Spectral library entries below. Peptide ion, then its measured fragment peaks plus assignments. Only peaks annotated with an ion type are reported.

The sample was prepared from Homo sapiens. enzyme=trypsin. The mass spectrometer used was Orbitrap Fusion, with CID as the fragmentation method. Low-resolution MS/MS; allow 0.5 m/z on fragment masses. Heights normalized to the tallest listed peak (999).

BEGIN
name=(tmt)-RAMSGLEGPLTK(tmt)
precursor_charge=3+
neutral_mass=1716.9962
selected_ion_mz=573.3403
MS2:
1. 344.38 134 = y4^2
2. 376.33 514 = y1
3. 423.25 125 = b6^2
4. 477.36 910 = y2
5. 478.29 212 = y2 M+1
6. 487.92 999 = b7^2
7. 516.56 595 = b8^2
8. 564.68 511 = b9^2
9. 567.44 307 = prec-18^3
10. 590.41 257 = y3
11. 621.51 367 = b10^2
12. 663.08 121 = b11-18^2
13. 672.10 224 = b11^2
14. 687.53 293 = y4
15. 744.54 581 = y5
16. 745.54 195 = y5 M+1
17. 845.49 135 = b6
18. 974.55 200 = b7
19. 1031.60 169 = b8
END
Est. probability: 99%

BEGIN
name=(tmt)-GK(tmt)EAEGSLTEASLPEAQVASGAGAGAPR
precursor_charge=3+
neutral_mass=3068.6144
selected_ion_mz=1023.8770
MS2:
1. 656.35 90 = y8
2. 666.50 153 = b9^2
3. 670.26 158 = y15^2
4. 731.09 244 = b10^2
5. 743.43 152 = y9
6. 744.26 76 = y9 M+1
7. 766.56 207 = b11^2
8. 810.21 624 = b12^2
9. 814.42 359 = y10
10. 815.47 165 = y10 M+1
11. 866.69 809 = b13^2
12. 913.53 133 = y11
13. 914.44 59 = y11 M+1
14. 955.48 67 = b5-18
15. 973.73 99 = b5
16. 979.94 278 = b15^2
17. 1015.10 94 = b16^2
18. 1041.52 82 = y12
19. 1079.30 210 = b17^2
20. 1112.58 85 = y13
21. 1113.62 107 = y24^2
22. 1128.52 168 = b18^2
23. 1164.33 188 = b19^2
24. 1198.74 65 = b20-18^2
25. 1241.68 65 = y14
26. 1271.91 204 = b22^2
27. 1336.16 214 = b24^2
28. 1338.66 999 = y15
29. 1339.74 733 = y15 M+1
30. 1399.98 144 = b26^2
31. 1531.78 60 = b11
32. 1538.71 57 = y17
33. 1732.08 131 = b13
34. 1732.96 92 = b13 M+1
END
Est. probability: 99%

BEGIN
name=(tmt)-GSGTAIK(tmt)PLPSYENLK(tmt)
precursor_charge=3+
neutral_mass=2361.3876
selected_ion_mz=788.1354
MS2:
1. 376.27 146 = y1
2. 537.54 999 = b7^2
3. 603.47 226 = y3
4. 642.34 580 = b9^2
5. 732.43 135 = y4
6. 880.81 261 = y11^2 or b13^2
7. 982.62 91 = y6
8. 995.49 170 = y14^2
9. 1073.78 97 = b7
10. 1079.63 482 = y7
11. 1080.65 379 = y7 M+1
12. 1289.75 286 = y9
13. 1290.74 187 = y9 M+1
END
Est. probability: 99%

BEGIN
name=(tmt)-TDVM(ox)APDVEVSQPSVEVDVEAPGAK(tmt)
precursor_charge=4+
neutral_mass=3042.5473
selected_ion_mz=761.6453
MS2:
1. 301.35 247 = y4^2
2. 376.31 134 = y1
3. 447.26 82 = y2
4. 504.38 92 = y3
5. 601.38 999 = y4
6. 651.93 913 = b10^2
7. 672.45 151 = y5
8. 692.33 179 = b4
9. 693.53 73 = b4 M+1
10. 695.50 323 = b11^2
11. 750.33 203 = b12-18^2
12. 801.46 189 = y6
13. 808.20 61 = b13^2
14. 827.77 123 = y14^2
15. 871.65 260 = y15^2
16. 900.54 61 = y7
17. 921.14 93 = y16^2
18. 975.48 67 = b7
19. 1074.61 153 = b8
20. 1075.52 85 = b8 M+1
21. 1141.41 63 = y20^2
22. 1186.87 89 = b20^2
23. 1203.58 94 = b9
24. 1221.95 100 = b21^2
25. 1302.70 65 = b10
26. 1517.76 98 = b12
27. 1518.79 64 = b12 M+1
END
Est. probability: 99%

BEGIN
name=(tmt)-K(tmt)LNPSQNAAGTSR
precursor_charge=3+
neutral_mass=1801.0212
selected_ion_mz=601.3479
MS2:
1. 595.52 999 = prec-18^3
2. 656.59 259 = b8^2
3. 676.45 101 = y7
4. 691.92 137 = b9^2
5. 988.48 170 = y10
END
Est. probability: 99%

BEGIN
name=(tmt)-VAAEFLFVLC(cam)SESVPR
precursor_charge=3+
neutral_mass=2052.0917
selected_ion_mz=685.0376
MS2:
1. 272.23 240 = y2
2. 371.24 46 = y3
3. 458.29 29 = y4
4. 553.94 96 = b8^2
5. 587.33 27 = y5
6. 610.55 121 = b9^2
7. 674.38 41 = y6
8. 734.09 36 = b11^2
9. 789.67 124 = b12-18^2
10. 798.63 57 = b12^2
11. 842.27 191 = b13^2
12. 860.49 54 = b6
13. 861.48 13 = b6 M+1
14. 882.72 999 = b14-18^2
15. 891.72 211 = b14^2
16. 947.45 22 = y8
17. 948.44 17 = y8 M+1
18. 1007.62 32 = b7
19. 1008.60 25 = b7 M+1
20. 1106.60 37 = b8
21. 1107.72 22 = b8 M+1
END
Est. probability: 99%